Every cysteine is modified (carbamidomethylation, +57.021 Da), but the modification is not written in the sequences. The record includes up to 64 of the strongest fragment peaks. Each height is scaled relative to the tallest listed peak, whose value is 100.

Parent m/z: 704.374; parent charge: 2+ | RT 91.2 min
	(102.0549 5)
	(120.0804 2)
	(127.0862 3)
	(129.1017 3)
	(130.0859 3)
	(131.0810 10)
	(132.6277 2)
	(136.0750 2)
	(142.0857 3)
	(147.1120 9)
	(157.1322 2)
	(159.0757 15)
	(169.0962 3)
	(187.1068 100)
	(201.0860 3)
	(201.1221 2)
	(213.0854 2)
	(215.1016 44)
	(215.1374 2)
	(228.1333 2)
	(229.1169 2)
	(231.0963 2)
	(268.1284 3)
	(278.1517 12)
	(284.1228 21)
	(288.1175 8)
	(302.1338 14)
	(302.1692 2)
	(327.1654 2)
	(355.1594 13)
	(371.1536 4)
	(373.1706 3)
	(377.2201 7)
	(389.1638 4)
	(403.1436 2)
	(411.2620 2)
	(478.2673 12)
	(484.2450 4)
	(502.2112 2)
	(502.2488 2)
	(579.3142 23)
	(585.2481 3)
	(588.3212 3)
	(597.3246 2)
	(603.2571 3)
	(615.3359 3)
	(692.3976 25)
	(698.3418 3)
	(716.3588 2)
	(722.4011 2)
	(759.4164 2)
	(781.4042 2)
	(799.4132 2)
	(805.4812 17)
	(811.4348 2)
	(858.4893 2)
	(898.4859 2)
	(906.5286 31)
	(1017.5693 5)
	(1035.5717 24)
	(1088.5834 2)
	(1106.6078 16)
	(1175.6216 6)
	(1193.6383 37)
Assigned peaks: 147.1120 y1, 278.1517 y2, 377.2201 y3, 478.2673 y4, 579.3142 y5, 692.3976 y6, 805.4812 y7, 906.5286 y8, 1035.5717 y9, 1106.6078 y10, 1193.6383 y11, 597.3246 y11 2+, 215.1016 b2, 302.1338 b3, 373.1706 b4, 502.2112 b5, 603.2571 b6, 129.1017 y1-H2O, 130.0859 y1-NH3, 1017.5693 y9-H2O, 1175.6216 y11-H2O, 588.3212 y11-H2O 2+, 284.1228 b3-H2O, 355.1594 b4-H2O, 585.2481 b6-H2O, 187.1068 a2, 131.0810 internal-SA-CO, 159.0757 internal-SA, 201.0860 internal-AE, 201.1221 internal-TV, 213.0854 internal-ET-H2O, 215.1374 internal-TL, 231.0963 internal-ET, 288.1175 internal-SAE, 302.1692 internal-TTV, 389.1638 internal-SAET, 102.0549 immonium E
ID: DVSAETLLTTVMK
ID confidence: near certain
Mods: none
Cleavages seen: 11 of 12
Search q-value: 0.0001
Observed mass: 1406.733 Da
Order taken from the database: D1-V2

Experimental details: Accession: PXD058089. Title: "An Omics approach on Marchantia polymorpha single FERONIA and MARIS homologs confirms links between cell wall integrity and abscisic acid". This one is from Marchantia polymorpha. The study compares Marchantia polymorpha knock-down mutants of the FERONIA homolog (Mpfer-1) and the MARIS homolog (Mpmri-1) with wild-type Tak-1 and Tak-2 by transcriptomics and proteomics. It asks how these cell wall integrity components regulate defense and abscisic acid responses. The sample: run type: fraction series; material: thallus with rhizoids; pooled conditions: Tak-1, Tak-2, Mpfer-1, Mpmri-1; extract: strong cation exchange fractionation; fraction: SCX fraction 5. Peptides were produced with trypsin as the protease. Acquisition: HCD on Q Exactive Plus.